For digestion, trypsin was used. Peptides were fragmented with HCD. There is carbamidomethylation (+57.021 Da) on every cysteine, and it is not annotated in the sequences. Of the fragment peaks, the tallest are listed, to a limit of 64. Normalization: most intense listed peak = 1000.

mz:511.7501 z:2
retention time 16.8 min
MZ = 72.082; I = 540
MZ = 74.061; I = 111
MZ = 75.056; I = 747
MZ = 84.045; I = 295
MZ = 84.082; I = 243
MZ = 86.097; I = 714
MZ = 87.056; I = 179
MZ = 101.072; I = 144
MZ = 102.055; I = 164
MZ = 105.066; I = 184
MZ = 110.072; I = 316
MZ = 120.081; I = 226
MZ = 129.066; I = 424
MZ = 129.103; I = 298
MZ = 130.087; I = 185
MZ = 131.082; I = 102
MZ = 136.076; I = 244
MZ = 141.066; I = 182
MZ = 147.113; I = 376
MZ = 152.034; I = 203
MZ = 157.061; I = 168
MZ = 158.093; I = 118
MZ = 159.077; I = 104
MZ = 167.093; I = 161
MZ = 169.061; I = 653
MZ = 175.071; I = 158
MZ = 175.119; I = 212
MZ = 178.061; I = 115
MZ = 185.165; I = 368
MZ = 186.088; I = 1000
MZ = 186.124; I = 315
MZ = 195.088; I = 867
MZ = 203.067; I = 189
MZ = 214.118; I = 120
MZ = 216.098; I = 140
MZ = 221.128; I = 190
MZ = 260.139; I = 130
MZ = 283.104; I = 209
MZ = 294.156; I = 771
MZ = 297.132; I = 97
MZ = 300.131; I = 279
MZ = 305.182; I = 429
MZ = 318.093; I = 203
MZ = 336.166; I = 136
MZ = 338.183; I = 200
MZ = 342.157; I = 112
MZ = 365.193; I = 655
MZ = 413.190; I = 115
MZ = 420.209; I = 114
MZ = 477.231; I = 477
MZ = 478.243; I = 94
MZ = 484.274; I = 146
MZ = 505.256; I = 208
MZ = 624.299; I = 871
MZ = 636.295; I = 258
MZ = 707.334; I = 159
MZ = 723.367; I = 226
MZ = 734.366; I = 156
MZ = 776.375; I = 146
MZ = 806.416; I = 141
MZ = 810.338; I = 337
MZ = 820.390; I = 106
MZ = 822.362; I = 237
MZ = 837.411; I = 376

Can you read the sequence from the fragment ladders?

The precursor sits at m/z 511.7501 with charge 2+, so the neutral mass is 1021.486 Da.

From the C-terminus, the y series, with water plus one proton (19.018) as its origin:
y1 147.113: +128.095 = K
y3 305.182: +158.069 = a mass that would fit A + S, or G + T
y4 420.209: +115.027 = D
y5 477.231: +57.022 = G
y6 624.299: +147.068 = F
y7 723.367: +99.068 = V
y8 837.411: +114.044 = N
Difference between MH+ and the last y ion: 185.08 = a mass that would fit A + N, or G + Q

b series read N-terminus first; origin at a proton (1.007):
b2 186.088: +185.081 = a mass that would fit A + N, or G + Q
b3 300.131: +114.043 = N

These steps get as far as <185.081>NVFGD<158.069>K, leaving the gaps open.

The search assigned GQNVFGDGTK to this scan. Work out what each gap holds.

185.081 = GQ (calculated 185.080)
158.069 = GT (calculated 158.069)
Calculated mass 1021.483 Da; observed 1021.486 Da.

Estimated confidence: 99%
Peak labels: 147.11 is y1 +K | 305.18 is y3 +GT | 420.21 is y4 +D | 477.23 is y5 +G | 624.30 is y6 +F | 723.37 is y7 +V | 837.41 is y8 +N | 186.09 is b2 +GQ | 300.13 is b3 +N | 129.10 is y1-H2O | 130.09 is y1-NH3 | 820.39 is y8-NH3 | 169.06 is b2-NH3 | 283.10 is b3-NH3 | 158.09 is a2 | 72.08 is V immonium | 74.06 is T immonium | 84.05 is Q-NH3 immonium | 84.08 is K-NH3 immonium | 87.06 is N immonium | 101.07 is Q immonium | 120.08 is F immonium